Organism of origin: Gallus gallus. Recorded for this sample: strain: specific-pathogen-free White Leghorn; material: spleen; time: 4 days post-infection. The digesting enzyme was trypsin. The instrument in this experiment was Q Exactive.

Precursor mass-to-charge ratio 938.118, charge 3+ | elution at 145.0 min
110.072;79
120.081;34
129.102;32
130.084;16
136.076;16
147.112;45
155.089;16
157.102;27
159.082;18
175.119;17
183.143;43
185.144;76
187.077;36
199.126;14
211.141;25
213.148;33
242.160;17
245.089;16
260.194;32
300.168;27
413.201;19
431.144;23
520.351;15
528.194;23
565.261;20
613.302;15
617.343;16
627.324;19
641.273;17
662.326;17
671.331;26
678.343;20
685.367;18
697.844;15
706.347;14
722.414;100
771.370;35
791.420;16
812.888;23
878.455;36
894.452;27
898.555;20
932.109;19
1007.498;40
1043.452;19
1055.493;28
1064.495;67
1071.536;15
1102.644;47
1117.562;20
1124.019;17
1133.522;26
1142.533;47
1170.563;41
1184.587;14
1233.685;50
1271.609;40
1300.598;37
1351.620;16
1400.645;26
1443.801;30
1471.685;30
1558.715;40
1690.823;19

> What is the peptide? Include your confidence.
VLSFTHPTSFHSAETYESLLQC[Methylthio]LR
Estimated confidence: secure
Alternative assignments: none close

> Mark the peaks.
110.072 = immonium H, 120.081 = immonium F, 136.076 = immonium Y, 175.119 = y1+, 565.261 = y4+, 662.326 = b12-H2O++, 671.331 = b12++, 678.343 = y5+, 685.367 = b6+, 697.844 = b13-H2O++, 771.370 = b14++, 791.420 = y6+, 812.888 = b15-H2O++, 878.455 = y7+, 932.109 = parent-H2O+++, 1007.498 = y8+, 1055.493 = y18-H2O++, 1064.495 = y18++, 1117.562 = b10+, 1124.019 = y19-H2O++, 1170.563 = y9+, 1271.609 = y10+, 1300.598 = y22++, 1400.645 = y11+, 1471.685 = y12+, 1558.715 = y13+
Further peaks fit a co-eluting peptide: ADEDPIMGFHQIFLLK/2 at m/z 937.48, with 147.112 = y1+, 260.194 = y2+, 520.351 = y4+, 528.194 = b5+, 641.273 = b6+, 1102.644 = y9+, 1233.685 = y10+